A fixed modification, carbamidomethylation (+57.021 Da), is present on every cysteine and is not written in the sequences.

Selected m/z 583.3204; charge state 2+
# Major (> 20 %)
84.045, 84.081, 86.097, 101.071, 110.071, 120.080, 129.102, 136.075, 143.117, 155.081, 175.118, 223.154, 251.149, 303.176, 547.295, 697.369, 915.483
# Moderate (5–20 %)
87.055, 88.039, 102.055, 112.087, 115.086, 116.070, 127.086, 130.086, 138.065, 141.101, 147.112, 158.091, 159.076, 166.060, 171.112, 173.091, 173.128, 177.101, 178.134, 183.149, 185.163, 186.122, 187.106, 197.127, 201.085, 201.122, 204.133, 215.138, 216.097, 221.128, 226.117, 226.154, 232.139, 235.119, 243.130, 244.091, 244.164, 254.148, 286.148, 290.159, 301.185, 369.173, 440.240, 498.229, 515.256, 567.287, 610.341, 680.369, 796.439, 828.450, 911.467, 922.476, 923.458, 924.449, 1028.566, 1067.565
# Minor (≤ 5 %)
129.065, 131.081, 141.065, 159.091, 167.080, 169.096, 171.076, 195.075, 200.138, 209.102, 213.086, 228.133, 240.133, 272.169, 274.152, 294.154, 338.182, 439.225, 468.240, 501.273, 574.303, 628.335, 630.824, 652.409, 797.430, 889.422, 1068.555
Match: HLSSILPDQR - secure, 99%
Elemental formula: C50H84N16O16; Precursor error: +1.0 ppm; Intensity explained: 40%; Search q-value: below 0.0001; Protein: DNA-directed RNA polymerases I, II, and III subunit RPABC3 (PTTT1_LOCUS41934, A0A8J9T3E5); Organism: Phaeodactylum tricornutum; Neutral mass: 1164.626 Da
Interpreted peaks: {"84.045": "immonium Q-NH3", "86.097": "immonium L/I", "88.039": "immonium D", "101.071": "immonium Q", "110.071": "immonium H", "112.087": "immonium R-NH3", "158.091": "y1-NH3", "175.118": "y1", "223.154": "a2", "251.149": "b2", "286.148": "y2-NH3", "303.176": "y2", "338.182": "b3", "498.229": "y4-NH3", "515.256": "y4", "628.335": "y5", "828.450": "y7", "915.483": "y8", "1028.566": "y9"}

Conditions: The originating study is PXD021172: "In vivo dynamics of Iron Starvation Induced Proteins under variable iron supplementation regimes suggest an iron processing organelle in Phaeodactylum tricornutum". In terms of species, the sample is from Phaeodactylum tricornutum. Protein cleavage by trypsin. Acquisition was done on Q Exactive Plus.